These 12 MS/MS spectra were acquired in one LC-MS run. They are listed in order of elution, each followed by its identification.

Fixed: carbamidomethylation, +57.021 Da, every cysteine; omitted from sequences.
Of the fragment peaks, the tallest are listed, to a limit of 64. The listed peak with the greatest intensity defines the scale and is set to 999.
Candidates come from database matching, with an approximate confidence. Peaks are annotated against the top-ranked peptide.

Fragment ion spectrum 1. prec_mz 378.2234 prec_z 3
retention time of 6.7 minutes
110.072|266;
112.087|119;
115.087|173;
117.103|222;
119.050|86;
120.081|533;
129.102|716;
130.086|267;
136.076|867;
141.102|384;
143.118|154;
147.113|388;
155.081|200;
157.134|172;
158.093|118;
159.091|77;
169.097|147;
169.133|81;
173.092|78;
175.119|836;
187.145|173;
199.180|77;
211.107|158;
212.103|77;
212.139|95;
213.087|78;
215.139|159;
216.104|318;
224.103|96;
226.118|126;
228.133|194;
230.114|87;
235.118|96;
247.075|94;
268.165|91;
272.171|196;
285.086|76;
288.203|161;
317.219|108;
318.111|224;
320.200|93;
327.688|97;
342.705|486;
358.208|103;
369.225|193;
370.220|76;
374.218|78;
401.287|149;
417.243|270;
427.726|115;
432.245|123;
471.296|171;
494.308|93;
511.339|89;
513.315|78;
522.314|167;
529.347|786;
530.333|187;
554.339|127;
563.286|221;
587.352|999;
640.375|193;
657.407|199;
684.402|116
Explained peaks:
- y1, 147.113
- y3, 317.219
- y4, 432.245
- y5, 563.286
- b3, 358.208
- b4, 471.296
- y1-H2O, 129.102
- y1-NH3, 130.086
- b2-H2O, 212.139
Sequence: KTQIVMDAVK
Confidence: high, 90%
Other candidates: none found
Cleavages seen: 6 of 9
Measured neutral mass: 1131.648 Da

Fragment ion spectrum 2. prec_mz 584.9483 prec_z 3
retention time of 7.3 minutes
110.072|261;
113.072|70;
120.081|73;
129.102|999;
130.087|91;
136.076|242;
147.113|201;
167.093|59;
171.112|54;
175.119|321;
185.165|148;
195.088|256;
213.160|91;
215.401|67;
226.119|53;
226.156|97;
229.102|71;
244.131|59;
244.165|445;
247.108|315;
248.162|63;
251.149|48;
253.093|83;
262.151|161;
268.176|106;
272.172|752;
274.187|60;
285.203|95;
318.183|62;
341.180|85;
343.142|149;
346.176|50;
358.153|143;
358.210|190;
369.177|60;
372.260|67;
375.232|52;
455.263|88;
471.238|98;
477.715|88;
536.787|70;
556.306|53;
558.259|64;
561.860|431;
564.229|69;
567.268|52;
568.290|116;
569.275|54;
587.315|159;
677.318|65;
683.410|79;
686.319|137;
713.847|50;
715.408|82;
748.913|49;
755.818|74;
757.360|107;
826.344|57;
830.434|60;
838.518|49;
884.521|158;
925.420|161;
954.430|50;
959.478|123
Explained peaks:
- y1, 175.119
- y2, 272.172
- y5, 558.259
- y7, 686.319
- b5, 564.229
- b6, 677.318
- b8, 954.430
- b8(2+), 477.715
- Imm-H, 110.072
- Imm-Y, 136.076
Sequence: GMTHHIYNLGAGNDPR
Confidence: high, 90%
Other candidates: none found
Cleavages seen: 7 of 15
Measured neutral mass: 1751.823 Da

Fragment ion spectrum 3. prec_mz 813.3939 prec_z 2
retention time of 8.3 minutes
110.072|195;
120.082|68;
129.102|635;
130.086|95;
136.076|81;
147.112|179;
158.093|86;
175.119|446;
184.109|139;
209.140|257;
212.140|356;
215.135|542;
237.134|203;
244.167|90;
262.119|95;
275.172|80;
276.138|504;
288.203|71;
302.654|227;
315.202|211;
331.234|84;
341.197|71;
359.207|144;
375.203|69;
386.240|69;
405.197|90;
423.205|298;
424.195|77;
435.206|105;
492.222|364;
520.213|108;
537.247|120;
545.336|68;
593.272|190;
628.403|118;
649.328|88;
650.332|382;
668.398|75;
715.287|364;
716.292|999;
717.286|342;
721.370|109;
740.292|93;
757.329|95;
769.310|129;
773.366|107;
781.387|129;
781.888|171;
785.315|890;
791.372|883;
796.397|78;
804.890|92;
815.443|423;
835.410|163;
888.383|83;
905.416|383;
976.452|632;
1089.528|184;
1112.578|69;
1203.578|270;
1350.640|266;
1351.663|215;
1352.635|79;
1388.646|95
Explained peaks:
- y1, 147.112
- y2, 275.172
- y3, 435.206
- y4, 492.222
- y5, 593.272
- y7, 791.372
- y8, 905.416
- y9, 976.452
- y10, 1089.528
- y11, 1203.578
- y12, 1350.640
- b2, 276.138
- b3, 423.205
- b4, 537.247
- b5, 650.332
- b6, 721.370
- b7, 835.410
- y1-H2O, 129.102
- y1-NH3, 130.086
- y7-H2O, 773.366
- y8-NH3, 888.383
- b2-CH4SO, 212.140
- b3-CH4SO, 359.207
- b3-H2O, 405.197
- parent-CH4SO(2+), 781.387
- parent-NH3(2+), 804.890
- internal FNI, 375.203
- Imm-F, 120.082
- parent-CH4SO(2+) M+1, 781.888
Sequence: M(+15.99)KFNIANPTTGCQK
Confidence: very high, 99%
Other candidates: none found
Cleavages seen: 11 of 13
Measured neutral mass: 1624.773 Da

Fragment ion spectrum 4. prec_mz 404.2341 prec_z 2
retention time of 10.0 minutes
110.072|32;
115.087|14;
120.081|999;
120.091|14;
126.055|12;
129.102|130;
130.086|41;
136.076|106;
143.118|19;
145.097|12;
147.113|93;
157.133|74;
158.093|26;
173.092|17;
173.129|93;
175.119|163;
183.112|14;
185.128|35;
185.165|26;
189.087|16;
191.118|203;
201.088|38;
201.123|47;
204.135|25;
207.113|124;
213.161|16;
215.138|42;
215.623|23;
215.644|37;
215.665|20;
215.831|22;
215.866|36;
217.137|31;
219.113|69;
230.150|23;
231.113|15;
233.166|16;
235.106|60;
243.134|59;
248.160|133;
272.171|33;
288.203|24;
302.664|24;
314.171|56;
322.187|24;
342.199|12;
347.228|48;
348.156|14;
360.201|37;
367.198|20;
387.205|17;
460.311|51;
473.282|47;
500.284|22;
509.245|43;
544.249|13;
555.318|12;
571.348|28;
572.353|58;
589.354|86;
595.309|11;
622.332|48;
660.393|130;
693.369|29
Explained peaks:
- y1, 147.113
- y2, 248.160
- y3, 347.228
- y4, 460.311
- y5, 589.354
- y6, 660.393
- b2, 219.113
- b3, 348.156
- y1-H2O, 129.102
- y1-NH3, 130.086
- y2-H2O, 230.150
- y5-H2O, 571.348
- y6-NH3(2+), 322.187
- a2, 191.118
- internal AE-CO, 173.092
- internal VT-CO, 173.129
- internal VT-H2O, 183.112
- internal LV-CO, 185.165
- internal AE, 201.088
- internal VT, 201.123
- internal LV, 213.161
- internal EL-CO, 215.138
- internal EL, 243.134
- internal AEL, 314.171
- internal ELV, 342.199
- Imm-F, 120.081
Sequence: FAELVTK
Confidence: very high, 99%
Other candidates: none found
Cleavages seen: 6 of 6
Measured neutral mass: 806.454 Da

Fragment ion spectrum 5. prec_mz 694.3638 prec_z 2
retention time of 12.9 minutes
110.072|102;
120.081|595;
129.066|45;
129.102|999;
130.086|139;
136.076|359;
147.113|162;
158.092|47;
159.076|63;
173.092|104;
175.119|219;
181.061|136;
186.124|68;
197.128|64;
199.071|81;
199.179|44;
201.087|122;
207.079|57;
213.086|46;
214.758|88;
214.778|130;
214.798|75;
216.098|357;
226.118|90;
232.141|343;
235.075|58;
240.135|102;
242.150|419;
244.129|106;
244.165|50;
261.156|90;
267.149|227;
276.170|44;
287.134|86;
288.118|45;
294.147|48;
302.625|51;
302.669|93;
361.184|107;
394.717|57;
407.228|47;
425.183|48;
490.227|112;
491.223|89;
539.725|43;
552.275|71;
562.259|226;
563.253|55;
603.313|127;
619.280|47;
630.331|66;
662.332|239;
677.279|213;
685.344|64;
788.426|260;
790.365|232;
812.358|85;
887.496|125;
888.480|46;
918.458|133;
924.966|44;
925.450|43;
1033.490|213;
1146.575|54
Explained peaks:
- y1, 175.119
- y2, 232.141
- y5, 491.223
- y6, 562.259
- y7, 677.279
- y8, 790.365
- y9, 918.458
- y10, 1033.490
- y11, 1146.575
- y12(2+), 630.331
- b2, 129.066
- b3, 242.150
- y1-NH3, 158.092
- internal AGS, 216.098
Sequence: GALIDKLDAGSDGR
Confidence: very high, 99%
Other candidates: none found
Cleavages seen: 10 of 13
Measured neutral mass: 1386.713 Da

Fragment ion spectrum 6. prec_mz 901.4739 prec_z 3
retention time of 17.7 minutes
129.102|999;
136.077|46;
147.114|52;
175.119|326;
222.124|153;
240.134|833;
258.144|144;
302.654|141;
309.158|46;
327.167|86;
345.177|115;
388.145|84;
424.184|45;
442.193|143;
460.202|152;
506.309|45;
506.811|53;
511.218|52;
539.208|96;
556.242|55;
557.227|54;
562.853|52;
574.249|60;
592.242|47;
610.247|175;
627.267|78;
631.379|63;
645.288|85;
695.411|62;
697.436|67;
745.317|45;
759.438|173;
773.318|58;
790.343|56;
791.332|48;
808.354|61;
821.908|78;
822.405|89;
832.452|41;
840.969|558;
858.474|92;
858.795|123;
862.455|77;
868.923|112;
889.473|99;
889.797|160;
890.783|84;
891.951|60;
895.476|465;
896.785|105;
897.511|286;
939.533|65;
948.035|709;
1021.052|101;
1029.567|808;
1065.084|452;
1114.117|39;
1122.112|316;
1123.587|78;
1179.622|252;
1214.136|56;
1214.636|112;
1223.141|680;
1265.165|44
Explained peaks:
- y1, 175.119
- y6, 697.436
- y9(2+), 506.309
- y10(2+), 562.853
- y11(2+), 631.379
- y12(2+), 695.411
- y13(2+), 759.438
- y14(2+), 840.969
- y15(2+), 897.511
- y16(2+), 948.035
- y17(2+), 1029.567
- y18(2+), 1065.084
- y19(2+), 1122.112
- y20(2+), 1179.622
- y21(2+), 1223.141
- b2, 258.144
- b3, 345.177
- b4, 460.202
- b5, 574.249
- b6, 645.288
- b7, 808.354
- y14-NH3(2+), 832.452
- y16-NH3(2+), 939.533
- y17-NH3(2+), 1021.052
- y21-H2O(2+), 1214.136
- y21-NH3(2+), 1214.636
- b2-H2O, 240.134
- b3-H2O, 327.167
- b4-H2O, 442.193
- b5-H2O, 556.242
- b5-NH3, 557.227
- b6-H2O, 627.267
- b7-H2O, 790.343
- parent-H2O(3+), 895.476
- internal SDNA, 388.145
- Imm-Y, 136.077
- y9(2+) M+1, 506.811
Sequence: EKSDNAYTIYQQHLASRPVNVLR
Confidence: very high, 99%
Other candidates: none found
Cleavages seen: 15 of 22
Measured neutral mass: 2701.400 Da

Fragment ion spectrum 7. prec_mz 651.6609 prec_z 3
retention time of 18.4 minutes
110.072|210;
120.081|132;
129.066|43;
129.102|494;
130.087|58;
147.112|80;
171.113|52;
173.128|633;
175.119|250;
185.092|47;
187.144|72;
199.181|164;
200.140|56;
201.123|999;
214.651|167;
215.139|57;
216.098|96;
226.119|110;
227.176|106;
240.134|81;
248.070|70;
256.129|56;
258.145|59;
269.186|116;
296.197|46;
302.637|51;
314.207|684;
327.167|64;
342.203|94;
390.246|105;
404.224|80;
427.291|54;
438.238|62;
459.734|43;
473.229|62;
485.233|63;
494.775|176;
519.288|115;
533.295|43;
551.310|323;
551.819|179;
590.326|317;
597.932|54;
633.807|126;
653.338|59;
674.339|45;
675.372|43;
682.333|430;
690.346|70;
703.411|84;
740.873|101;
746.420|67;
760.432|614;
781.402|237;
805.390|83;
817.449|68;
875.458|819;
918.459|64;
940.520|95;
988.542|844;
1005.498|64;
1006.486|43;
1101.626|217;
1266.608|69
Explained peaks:
- y1, 175.119
- y4, 404.224
- y6, 682.333
- y7, 781.402
- y8, 918.459
- y8(2+), 459.734
- y9, 1005.498
- y12, 1266.608
- y12(2+), 633.807
- y13(2+), 690.346
- y14(2+), 740.873
- y15(2+), 805.390
- b2, 216.098
- b4, 473.229
- b3-NH3, 327.167
- Imm-H, 110.072
- Imm-F, 120.081
Sequence: TNKETIGGFSHVMFATGR
Confidence: very high, 99%
Other candidates: none found
Cleavages seen: 11 of 17
Measured neutral mass: 1951.961 Da

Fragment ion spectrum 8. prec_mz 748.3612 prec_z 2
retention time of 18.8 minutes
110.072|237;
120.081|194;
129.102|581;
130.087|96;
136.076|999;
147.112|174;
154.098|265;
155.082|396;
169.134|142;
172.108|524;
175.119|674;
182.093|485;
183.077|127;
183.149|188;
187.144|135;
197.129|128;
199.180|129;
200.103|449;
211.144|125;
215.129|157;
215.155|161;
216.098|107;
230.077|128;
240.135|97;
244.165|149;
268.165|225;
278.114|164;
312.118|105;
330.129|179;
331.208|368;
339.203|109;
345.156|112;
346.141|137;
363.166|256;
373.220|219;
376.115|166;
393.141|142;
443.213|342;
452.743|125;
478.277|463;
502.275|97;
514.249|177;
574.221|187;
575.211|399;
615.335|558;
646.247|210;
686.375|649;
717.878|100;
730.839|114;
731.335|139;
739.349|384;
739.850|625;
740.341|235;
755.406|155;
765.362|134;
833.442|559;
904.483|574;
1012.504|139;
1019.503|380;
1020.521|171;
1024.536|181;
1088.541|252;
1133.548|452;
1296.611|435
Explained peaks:
- y1, 175.119
- y3, 331.208
- y4, 478.277
- y5, 615.335
- y6, 686.375
- y7, 833.442
- y8, 904.483
- y8(2+), 452.743
- y9, 1019.503
- y10, 1133.548
- y11, 1296.611
- b2, 200.103
- b3, 363.166
- b2-H2O, 182.093
- b2-NH3, 183.077
- b3-H2O, 345.156
- b3-NH3, 346.141
- b5-H2O, 574.221
- b5-NH3, 575.211
- b6-NH3, 646.247
- a2, 172.108
- parent-H2O(2+), 739.349
- parent-NH3(2+), 739.850
- internal ND, 230.077
- internal YN, 278.114
- internal YND, 393.141
- Imm-H, 110.072
- Imm-F, 120.081
- Imm-Y, 136.076
Sequence: QAYNDAFAHFGVR
Confidence: very high, 99%
Other candidates: none found
Cleavages seen: 10 of 12
Measured neutral mass: 1494.708 Da

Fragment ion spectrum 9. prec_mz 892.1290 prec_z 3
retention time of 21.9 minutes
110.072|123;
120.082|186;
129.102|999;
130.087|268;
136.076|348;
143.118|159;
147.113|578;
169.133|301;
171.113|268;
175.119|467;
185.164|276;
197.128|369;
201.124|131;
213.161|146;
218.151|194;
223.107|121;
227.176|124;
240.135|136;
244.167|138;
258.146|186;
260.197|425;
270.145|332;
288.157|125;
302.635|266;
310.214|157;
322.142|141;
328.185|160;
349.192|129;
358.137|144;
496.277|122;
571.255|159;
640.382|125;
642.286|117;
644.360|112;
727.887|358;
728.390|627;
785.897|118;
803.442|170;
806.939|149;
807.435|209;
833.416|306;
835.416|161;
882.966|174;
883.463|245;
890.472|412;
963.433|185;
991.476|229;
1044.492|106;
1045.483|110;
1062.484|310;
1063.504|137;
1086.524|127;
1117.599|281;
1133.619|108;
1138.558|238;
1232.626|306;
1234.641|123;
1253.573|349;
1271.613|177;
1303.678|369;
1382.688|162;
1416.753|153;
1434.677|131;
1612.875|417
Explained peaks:
- y1, 147.113
- y6, 640.382
- y7, 803.442
- y8, 890.472
- y11, 1117.599
- y12, 1232.626
- y13, 1303.678
- y14, 1416.753
- y16, 1612.875
- y16(2+), 806.939
- y24(3+), 835.416
- b2, 171.113
- b3, 258.146
- b9, 963.433
- b10, 1062.484
- y1-H2O, 129.102
- y1-NH3, 130.087
- b3-H2O, 240.135
- b10-H2O, 1044.492
- a2, 143.118
- internal PVI, 310.214
- internal ASY, 322.142
- internal NDQ, 358.137
- internal PVIAD, 496.277
- Imm-H, 110.072
- Imm-Y, 136.076
- y16(2+) M+1, 807.435
Sequence: VASYANDQNVPVIADGGISYSGHIVK
Confidence: high, 90%
Other candidates: none found
Cleavages seen: 12 of 25
Measured neutral mass: 2673.365 Da

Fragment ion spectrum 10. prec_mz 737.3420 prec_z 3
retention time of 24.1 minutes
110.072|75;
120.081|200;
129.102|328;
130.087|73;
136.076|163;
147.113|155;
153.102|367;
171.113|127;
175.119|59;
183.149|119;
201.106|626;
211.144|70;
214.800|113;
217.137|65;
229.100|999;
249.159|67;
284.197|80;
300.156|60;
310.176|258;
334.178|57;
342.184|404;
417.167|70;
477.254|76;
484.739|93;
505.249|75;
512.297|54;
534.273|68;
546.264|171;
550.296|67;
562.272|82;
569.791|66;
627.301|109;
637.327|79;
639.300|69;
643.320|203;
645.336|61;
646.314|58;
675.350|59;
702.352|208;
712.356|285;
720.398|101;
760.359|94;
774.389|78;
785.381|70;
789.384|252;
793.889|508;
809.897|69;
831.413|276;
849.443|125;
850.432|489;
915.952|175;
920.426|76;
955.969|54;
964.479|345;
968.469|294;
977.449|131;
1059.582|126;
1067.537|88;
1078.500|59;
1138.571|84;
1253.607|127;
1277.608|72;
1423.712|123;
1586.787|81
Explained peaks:
- y1, 175.119
- y4, 546.264
- y5, 645.336
- y6, 702.352
- y7, 789.384
- y8, 920.426
- y9, 977.449
- y10, 1078.500
- b8-H2O, 785.381
- Imm-F, 120.081
Sequence: EGFTPASIEEATGMSGVEQNR
Confidence: high, 90%
Other candidates: none found
Cleavages seen: 8 of 20
Measured neutral mass: 2209.004 Da

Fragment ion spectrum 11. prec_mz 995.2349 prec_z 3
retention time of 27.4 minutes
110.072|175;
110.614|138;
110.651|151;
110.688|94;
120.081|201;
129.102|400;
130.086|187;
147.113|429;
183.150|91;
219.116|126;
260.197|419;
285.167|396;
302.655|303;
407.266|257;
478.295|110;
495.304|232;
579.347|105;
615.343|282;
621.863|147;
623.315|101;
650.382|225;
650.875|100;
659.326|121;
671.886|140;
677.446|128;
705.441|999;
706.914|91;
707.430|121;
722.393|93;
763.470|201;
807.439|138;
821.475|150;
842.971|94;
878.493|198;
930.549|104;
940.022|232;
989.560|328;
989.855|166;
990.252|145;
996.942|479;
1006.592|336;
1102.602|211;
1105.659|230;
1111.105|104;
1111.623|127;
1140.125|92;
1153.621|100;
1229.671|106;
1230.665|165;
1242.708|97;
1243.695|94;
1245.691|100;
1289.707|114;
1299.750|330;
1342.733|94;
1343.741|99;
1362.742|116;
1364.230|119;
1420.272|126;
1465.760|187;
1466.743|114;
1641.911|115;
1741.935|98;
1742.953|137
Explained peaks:
- y1, 147.113
- y2, 260.197
- y3, 407.266
- y4, 478.295
- y5, 579.347
- y6, 650.382
- y7, 763.470
- y8, 878.493
- y9, 1006.592
- y10, 1105.659
- y11, 1242.708
- y11(2+), 621.863
- y12, 1299.750
- y13(2+), 706.914
- y15, 1641.911
- y15(2+), 821.475
- y22(2+), 1140.125
- b3, 285.167
- b5, 495.304
- b7, 705.441
- b10, 930.549
- b13, 1229.671
- b13(2+), 615.343
- b14, 1342.733
- b14(2+), 671.886
- b15(2+), 722.393
- b17(2+), 842.971
- b19(2+), 940.022
- b20(2+), 989.560
- b22(2+), 1111.105
- b27(2+), 1362.742
- y1-H2O, 129.102
- y1-NH3, 130.086
- b22-NH3(2+), 1102.602
- a7, 677.446
- Imm-H, 110.072
- Imm-F, 120.081
- b14 M+1, 1343.741
Sequence: AGRPIPIPGAGNQITQLGHVKDLATAFIK
Confidence: very high, 99%
Other candidates: none found
Cleavages seen: 20 of 28
Measured neutral mass: 2982.683 Da

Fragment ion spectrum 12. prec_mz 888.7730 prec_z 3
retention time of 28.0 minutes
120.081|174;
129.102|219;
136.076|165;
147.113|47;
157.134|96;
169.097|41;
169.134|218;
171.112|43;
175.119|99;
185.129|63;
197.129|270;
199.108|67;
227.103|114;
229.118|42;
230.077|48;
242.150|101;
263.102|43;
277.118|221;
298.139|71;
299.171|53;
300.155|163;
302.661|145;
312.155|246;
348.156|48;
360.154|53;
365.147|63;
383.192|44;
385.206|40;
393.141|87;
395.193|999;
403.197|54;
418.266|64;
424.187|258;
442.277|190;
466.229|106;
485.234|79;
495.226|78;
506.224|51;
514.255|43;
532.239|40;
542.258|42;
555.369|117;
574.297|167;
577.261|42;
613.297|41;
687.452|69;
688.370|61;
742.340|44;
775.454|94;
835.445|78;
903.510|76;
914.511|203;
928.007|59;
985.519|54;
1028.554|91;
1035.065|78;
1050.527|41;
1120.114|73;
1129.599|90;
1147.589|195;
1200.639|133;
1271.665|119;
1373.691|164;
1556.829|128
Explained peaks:
- y1, 175.119
- y6, 688.370
- y7, 835.445
- y9, 1050.527
- y10, 1147.589
- y10(2+), 574.297
- y12, 1373.691
- b2, 185.129
- b3, 300.155
- a2, 157.134
- internal VDP, 312.155
- internal VDPA, 383.192
- internal PAYA, 403.197
- Imm-F, 120.081
- Imm-Y, 136.076
Sequence: AIDFVDPAYAVEPEPSQFNSNVVR
Confidence: high, 90%
Other candidates: none found
Cleavages seen: 8 of 23
Measured neutral mass: 2663.297 Da
Apparently also in the isolation window: ADLQGIVDGLKPGGNTNITDGLVTGLK/3 at m/z 889.49, with y1 147.113, y4 418.266, b5 485.234, y9 903.510, y16 1556.829

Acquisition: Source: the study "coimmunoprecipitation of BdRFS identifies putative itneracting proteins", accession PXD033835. The analysed material came from Brachypodium distachyon. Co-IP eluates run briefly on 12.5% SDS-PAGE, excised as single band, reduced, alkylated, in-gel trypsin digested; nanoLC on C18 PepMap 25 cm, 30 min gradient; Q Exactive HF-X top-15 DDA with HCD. Conditions of this sample: material: leaf; health: healthy; extract: co-immunoprecipitation eluate, in-gel trypsin digest. The proteins underwent trypsin digestion. Fragmentation: HCD.